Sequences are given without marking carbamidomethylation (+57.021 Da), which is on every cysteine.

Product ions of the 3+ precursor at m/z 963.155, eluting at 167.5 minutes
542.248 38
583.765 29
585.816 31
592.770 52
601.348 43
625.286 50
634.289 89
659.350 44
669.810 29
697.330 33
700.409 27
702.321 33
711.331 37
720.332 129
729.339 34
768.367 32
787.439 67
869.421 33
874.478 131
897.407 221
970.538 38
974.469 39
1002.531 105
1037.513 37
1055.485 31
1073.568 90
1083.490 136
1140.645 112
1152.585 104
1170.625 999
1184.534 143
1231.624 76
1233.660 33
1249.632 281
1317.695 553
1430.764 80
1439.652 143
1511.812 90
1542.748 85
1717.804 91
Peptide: RPEGQEAEWTTATIFPAQSSVAANVAR
Assignment confidence: very high, 99%
Backbone bonds with an ion: 14 of 26 | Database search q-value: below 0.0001 | From protein: Fusaric acid resistance-like protein (BN1205_032610, V4Z9B7) | Species: Toxoplasma gondii | Order not fixed by the main ion series: R1-E6, T11-T13, A22-R27
Fragment ions:
mz,ion
601.35,y6
700.41,y7
787.44,y8
874.48,y9
1002.53,y10
1073.57,y11
1170.63,y12
585.82,y12++
1317.70,y13
659.35,y13++
1430.76,y14
697.33,b6
768.37,b7
897.41,b8
1083.49,b9
542.25,b9++
1184.53,b10
592.77,b10++
729.34,b13++
1717.80,b15
583.77,b10-H2O++
634.29,b11-H2O++
669.81,b12-H2O++
1439.65,b13-H2O
720.33,b13-H2O++
1055.49,a9

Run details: Organisms in this study: Homo sapiens and Toxoplasma gondii RH. Experimental condition: strain: RH AP2XII-1 mAID / AP2XI-2 mAID; material: infected human foreskin fibroblast cells; genotype: AP2XII-1 and AP2XI-2 conditional double knockdown (auxin-inducible degron); treatment: indole-3-acetic acid (AP2 depletion); time: 48 h; medium: DMEM with 10% fetal bovine serum. Enzymatic digestion was performed using trypsin. Data acquired on Q Exactive HF.